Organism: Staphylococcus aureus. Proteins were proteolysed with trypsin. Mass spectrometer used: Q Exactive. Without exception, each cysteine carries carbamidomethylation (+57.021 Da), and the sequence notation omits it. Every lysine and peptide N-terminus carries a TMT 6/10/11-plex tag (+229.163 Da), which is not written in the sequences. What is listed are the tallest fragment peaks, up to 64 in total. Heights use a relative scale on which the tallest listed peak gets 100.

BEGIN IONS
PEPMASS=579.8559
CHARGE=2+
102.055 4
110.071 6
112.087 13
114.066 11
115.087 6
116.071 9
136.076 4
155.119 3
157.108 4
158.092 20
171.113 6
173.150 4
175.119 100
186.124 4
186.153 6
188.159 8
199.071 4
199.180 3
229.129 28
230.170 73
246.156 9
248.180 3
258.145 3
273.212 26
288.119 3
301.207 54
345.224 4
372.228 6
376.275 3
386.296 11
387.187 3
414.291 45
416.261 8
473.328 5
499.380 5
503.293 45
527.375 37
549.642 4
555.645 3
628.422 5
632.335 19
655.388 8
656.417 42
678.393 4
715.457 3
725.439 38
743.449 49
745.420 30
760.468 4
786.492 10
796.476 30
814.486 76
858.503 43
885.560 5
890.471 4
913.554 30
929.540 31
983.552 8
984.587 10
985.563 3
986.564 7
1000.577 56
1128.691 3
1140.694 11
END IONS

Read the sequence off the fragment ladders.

Precursor m/z = 579.8559, charge = 2+, neutral mass = 1157.697 Da.

y ions read from the C-terminal end; the starting point is water plus a proton (19.018):
y1 175.119: +156.101 = R
y2 246.156: +71.037 = A
y3 345.224: +99.068 = V
y4 416.261: +71.037 = A
y5 503.293: +87.032 = S
y6 632.335: +129.042 = E
y7 745.420: +113.085 = L/I
y8 858.503: +113.083 = L/I
Step from the final y ion to the whole peptide (MH+): 300.20 = A with the terminal +229.16

b ladder as read from the N-terminus, with a proton (1.007) as the base:
b1 301.207: +300.200 = A with the terminal +229.16
b2 414.291: +113.084 = L/I
b3 527.375: +113.084 = L/I
b4 656.417: +129.042 = E
b5 743.449: +87.032 = S
b6 814.486: +71.037 = A
b7 913.554: +99.068 = V
b8 984.587: +71.033 = A
Step from the final b ion to the whole peptide (MH+ - H2O): 156.11 = R

Peptide: ALIESAVAR | calculated mass: 1157.697 Da. Telling L from I takes more than these masses.

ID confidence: firm, 99%
What each peak is: y1 175.119 | b6 814.486 | whole tag 230.170 | b1 301.207 | b5 743.449 | y5 503.293 | b2 414.291 | y8 858.503 | b4 656.417 | b5-H2O 725.439 | b3 527.375 | y7 745.420 | b6-H2O 796.476 | b7 913.554 | y2-NH3 229.129 | a1 273.212 | y1-NH3 158.092 | y6 632.335 | imm(R-NH3) 112.087 | a2 386.296 | a6 786.492 | b8 984.587 | y2 246.156 | y4 416.261 | int. AV 171.113 | a4 628.422 | a3 499.380 | a7 885.560 | imm(E) 102.055 | y1-H2O 157.108 | y3 345.224 | int. ESAV 387.187 | int. ESA 288.119 | int. SAV 258.145 | a5 715.457